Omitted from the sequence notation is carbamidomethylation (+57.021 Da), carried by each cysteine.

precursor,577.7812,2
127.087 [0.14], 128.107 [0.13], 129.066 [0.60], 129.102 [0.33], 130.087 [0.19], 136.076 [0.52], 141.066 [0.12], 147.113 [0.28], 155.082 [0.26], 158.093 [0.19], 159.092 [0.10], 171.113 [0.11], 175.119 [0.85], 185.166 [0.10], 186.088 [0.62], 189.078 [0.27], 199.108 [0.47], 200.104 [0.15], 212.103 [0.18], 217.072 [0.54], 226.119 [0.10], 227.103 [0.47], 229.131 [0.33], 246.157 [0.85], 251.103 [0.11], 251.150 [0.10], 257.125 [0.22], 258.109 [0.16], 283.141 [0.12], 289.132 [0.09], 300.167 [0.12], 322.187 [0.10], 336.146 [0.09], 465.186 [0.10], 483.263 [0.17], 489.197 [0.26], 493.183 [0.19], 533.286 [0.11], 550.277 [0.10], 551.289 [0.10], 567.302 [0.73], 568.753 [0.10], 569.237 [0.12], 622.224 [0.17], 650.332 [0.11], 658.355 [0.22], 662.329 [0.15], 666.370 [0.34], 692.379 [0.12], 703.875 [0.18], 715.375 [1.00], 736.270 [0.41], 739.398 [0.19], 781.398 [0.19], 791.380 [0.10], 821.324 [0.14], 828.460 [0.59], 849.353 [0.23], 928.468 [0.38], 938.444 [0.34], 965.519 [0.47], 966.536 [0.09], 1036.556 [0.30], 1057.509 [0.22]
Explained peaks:
* 175.119 = y1 +R
* 567.302 = y5
* 666.370 = y6 +V
* 781.398 = y7 +D
* 928.468 = y8 +F
* 1057.509 = y9 +E
* 227.103 = b2 +PE
* 489.197 = b4 +FD
* 158.093 = y1-NH3
* 550.277 = y5-NH3
* 199.108 = a2
Matches:
- PEFDVPGHTR - very strong
Mods: none | Elemental formula: C51H75N15O16 | Theoretical neutral mass: 1153.5516 Da | Intensity explained: 25% | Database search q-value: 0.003 | Cleavage: one end was not made by the enzyme | Order taken from the database: P6-T9

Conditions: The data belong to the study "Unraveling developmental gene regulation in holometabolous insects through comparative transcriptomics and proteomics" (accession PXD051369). Sample organism: Bombyx mori. Proteolysis: trypsin. Note that the data were acquired on Orbitrap Exploris 480 with HCD fragmentation.